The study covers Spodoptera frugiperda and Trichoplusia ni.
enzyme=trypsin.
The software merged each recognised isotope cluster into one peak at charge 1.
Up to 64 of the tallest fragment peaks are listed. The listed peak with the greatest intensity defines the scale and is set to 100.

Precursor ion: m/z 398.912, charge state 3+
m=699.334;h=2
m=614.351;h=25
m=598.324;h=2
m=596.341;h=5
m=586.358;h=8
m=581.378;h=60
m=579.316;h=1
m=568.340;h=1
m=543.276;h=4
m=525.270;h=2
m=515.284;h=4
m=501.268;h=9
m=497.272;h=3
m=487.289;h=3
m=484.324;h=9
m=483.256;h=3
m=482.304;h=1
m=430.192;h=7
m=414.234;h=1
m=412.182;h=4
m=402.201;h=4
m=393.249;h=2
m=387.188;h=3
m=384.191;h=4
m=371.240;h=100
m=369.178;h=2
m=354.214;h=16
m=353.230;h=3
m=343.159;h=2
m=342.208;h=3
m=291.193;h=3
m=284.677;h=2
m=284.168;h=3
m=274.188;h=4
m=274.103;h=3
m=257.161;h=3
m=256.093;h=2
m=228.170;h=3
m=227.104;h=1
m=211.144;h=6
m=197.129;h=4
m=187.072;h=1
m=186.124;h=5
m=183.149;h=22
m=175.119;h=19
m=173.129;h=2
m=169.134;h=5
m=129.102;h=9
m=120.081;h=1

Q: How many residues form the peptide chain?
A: 11 residues in total.

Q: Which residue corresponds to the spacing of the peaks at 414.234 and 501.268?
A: With a residue mass of 87.032, serine (S) matches the gap of 87.034.

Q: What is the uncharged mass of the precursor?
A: Using (m/z − 1.00728) × 3, the mass is 1193.714 Da.

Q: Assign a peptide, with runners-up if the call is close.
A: VKGESIPIPVR
Match confidence: high
Close rivals: nothing close

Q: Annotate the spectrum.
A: 169.134 -> int(PV-CO); 175.119 -> y1; 186.124 -> y3 2+; 187.072 -> int(GE); 197.129 -> int(PV); 211.144 -> b2-NH3; 228.170 -> b2; 256.093 -> int(GES-H2O); 257.161 -> y2-NH3; 274.103 -> int(GES); 274.188 -> y2; 291.193 -> y5 2+; 353.230 -> y3-H2O; 354.214 -> y3-NH3; 371.240 -> y3; 387.188 -> int(GESI); 402.201 -> int(KGES); 414.234 -> b4; 483.256 -> b5-H2O; 484.324 -> y4; 501.268 -> b5; 581.378 -> y5; 586.358 -> a6; 596.341 -> b6-H2O; 614.351 -> b6

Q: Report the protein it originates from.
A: Digestive cysteine proteinase 2 (LOC113494464, A0A7E5VJZ2, Trichoplusia ni), residues 163 to 173.

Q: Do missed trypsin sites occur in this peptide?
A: 1 skipped, after K2.

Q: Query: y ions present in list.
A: y1, y2, y3, y4 and y5.

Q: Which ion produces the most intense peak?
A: The peak at m/z 371.240 comes from y3, that is, the last 3 residues (PVR), charge 1+.